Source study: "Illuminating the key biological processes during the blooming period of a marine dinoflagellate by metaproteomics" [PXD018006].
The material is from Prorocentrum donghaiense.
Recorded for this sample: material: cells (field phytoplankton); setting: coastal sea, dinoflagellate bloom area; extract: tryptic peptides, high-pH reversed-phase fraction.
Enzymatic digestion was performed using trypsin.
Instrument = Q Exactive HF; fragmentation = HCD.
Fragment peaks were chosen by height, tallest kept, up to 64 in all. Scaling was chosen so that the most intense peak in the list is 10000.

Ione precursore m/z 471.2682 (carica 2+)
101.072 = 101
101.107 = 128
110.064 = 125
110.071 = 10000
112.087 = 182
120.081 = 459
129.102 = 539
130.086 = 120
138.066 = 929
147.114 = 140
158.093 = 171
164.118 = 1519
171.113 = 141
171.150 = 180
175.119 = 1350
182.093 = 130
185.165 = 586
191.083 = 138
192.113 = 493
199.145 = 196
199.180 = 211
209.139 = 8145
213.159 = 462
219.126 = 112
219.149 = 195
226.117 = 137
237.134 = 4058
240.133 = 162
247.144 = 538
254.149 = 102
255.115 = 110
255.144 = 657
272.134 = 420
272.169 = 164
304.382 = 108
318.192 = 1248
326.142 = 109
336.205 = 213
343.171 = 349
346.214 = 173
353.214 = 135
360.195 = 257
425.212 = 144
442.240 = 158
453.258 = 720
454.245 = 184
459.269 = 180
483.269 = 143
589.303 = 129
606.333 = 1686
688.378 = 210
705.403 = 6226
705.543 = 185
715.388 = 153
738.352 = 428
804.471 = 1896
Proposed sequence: HVVFVANR
Confidence: high
Monoisotopic mass: 940.5243 Da
Mass error: -2.6 ppm
Cleavages seen: 6 of 7
Measured neutral mass: 940.522 Da
Order taken from the database: A6-N7
Identified fragments:
mz,ion
110.07,immonium H
112.09,immonium R-NH3
120.08,immonium F
158.09,y1-NH3
171.11,int(VA)
171.15,int(VV-CO)
175.12,y1
199.15,int(VV)
209.14,a2
219.13,b2-H2O
219.15,int(VF-CO)
237.13,b2
247.14,int(VF)
272.13,y2-NH3
318.19,b3-H2O
336.21,b3
343.17,y3-NH3
346.21,int(VVF)
360.20,y3
442.24,y4-NH3
459.27,y4
483.27,b4
589.30,y5-NH3
606.33,y5
688.38,y6-NH3
705.40,y6
804.47,y7